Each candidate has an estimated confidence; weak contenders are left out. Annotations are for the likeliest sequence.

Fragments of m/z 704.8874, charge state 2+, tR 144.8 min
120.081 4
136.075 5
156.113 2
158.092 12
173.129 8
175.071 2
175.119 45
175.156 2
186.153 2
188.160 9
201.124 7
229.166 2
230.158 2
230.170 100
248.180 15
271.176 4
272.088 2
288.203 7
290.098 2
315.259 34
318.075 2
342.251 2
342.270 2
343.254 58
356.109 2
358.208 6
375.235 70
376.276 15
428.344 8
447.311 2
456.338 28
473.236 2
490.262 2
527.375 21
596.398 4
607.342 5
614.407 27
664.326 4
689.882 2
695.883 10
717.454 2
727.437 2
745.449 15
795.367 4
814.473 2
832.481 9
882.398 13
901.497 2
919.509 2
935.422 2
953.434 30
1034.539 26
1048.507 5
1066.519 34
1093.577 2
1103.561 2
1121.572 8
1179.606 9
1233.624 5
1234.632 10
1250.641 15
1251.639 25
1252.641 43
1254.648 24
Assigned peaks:
* 175.119 = y(1)
* 288.203 = y(2)
* 375.235 = y(3)
* 490.262 = y(4)
* 664.326 = y(6)
* 795.367 = y(7)
* 882.398 = y(8)
* 953.434 = y(9)
* 1066.519 = y(10)
* 343.254 = b(1)
* 456.338 = b(2)
* 527.375 = b(3)
* 614.407 = b(4)
* 745.449 = b(5)
* 832.481 = b(6)
* 919.509 = b(7)
* 1034.539 = b(8)
* 1121.572 = b(9)
* 158.092 = y(1)-NH3
* 271.176 = y(2)-NH3
* 358.208 = y(3)-NH3
* 473.236 = y(4)-NH3
* 935.422 = y(9)-H2O
* 1048.507 = y(10)-H2O
* 596.398 = b(4)-H2O
* 727.437 = b(5)-H2O
* 814.473 = b(6)-H2O
* 901.497 = b(7)-H2O
* 1103.561 = b(9)-H2O
* 315.259 = a(1)
* 428.344 = a(2)
* 717.454 = a(5)
* 1093.577 = a(9)
* 695.883 = precursor-H2O++
* 173.129 = int(SL-CO)
* 175.071 = int(SS)
* 201.124 = int(SL)
* 272.088 = int(SSD-H2O)
* 290.098 = int(SSD)
* 230.170 = tag ion
Best hit: (tmt)-LIASMSSDSLR, 0.99
Elemental formula: C56[13C]4H106N15[15N]O20S
Calculated mass: 1407.7595 Da
Intensity explained: 75%
Bonds covered: 10 of 10
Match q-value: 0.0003
Species: Homo sapiens
Precursor neutral mass: 1407.760 Da

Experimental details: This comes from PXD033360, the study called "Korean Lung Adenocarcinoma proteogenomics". Material from Homo sapiens was analysed. Experimental condition: material: lung tissue; clinical group: never-smoker lung adenocarcinoma without EGFR or ALK alteration; extract: tryptic peptides, high-pH reversed-phase fraction, global proteome; fraction: 15. Peptides were produced with trypsin as the protease. Spectra were acquired by HCD fragmentation; the instrument was Q Exactive.